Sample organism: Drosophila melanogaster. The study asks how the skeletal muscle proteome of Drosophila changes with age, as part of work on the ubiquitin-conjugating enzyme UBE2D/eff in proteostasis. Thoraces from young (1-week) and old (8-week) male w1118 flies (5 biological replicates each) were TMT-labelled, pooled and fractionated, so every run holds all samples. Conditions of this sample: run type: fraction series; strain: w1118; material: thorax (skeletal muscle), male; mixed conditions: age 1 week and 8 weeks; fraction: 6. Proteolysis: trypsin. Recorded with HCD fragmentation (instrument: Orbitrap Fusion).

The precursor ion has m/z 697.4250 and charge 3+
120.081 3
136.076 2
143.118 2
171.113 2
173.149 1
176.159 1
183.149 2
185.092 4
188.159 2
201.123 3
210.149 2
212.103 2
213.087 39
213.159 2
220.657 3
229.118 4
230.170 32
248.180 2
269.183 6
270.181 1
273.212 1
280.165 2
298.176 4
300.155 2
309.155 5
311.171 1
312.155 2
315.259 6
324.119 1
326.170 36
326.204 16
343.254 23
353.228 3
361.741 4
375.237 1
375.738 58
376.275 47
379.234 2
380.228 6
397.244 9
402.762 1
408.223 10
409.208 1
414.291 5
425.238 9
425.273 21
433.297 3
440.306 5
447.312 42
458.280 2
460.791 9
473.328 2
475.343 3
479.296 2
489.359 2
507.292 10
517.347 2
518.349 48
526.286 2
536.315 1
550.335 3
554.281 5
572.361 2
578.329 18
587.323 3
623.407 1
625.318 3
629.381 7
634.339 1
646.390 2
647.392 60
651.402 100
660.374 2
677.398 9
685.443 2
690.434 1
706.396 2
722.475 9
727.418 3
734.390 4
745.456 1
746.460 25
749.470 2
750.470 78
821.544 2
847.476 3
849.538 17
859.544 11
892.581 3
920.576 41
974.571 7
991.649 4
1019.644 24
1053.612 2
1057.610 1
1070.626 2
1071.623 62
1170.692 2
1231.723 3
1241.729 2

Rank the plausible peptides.
[+229.1629]-LPPNVVAVPDLVEAAK[+229.1629]
Probability: 99%

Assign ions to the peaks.
143.118,internal VA-CO
171.113,internal VA
185.092,internal PD-CO
201.123,internal DL-CO
212.103,internal PN
213.087,internal PD
213.159,internal LV
229.118,internal DL
230.170,intact tag
270.181,internal VVA
300.155,internal VEA
309.155,internal PPN
311.171,internal PNV
312.155,internal VPD
315.259,a1
326.170,internal PDL
343.254,b1
376.275,y1
408.223,internal PPNV
425.238,internal VPDL
440.306,b2
447.312,y2
507.292,internal PPNVV
518.349,y3
536.315,y8 2+
554.281,internal PDLVE
578.329,internal PPNVVA
623.407,a4
625.318,internal PDLVEA
629.381,y4-H2O
647.392,y4
651.402,b4
722.475,a5
746.460,y5
750.470,b5
821.544,a6
849.538,b6
859.544,y6
892.581,a7
920.576,b7
974.571,y7
991.649,a8
1019.644,b8
1053.612,y8-H2O
1071.623,y8
1170.692,y9
1231.723,b10
1241.729,y10

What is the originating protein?
Glycerol-3-phosphate dehydrogenase [NAD(+)], cytoplasmic (Gpdh1, P13706), residues 70 to 85.

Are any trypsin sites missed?
None present.

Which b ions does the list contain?
b1, b2, b4, b5, b6, b7, b8 and b10.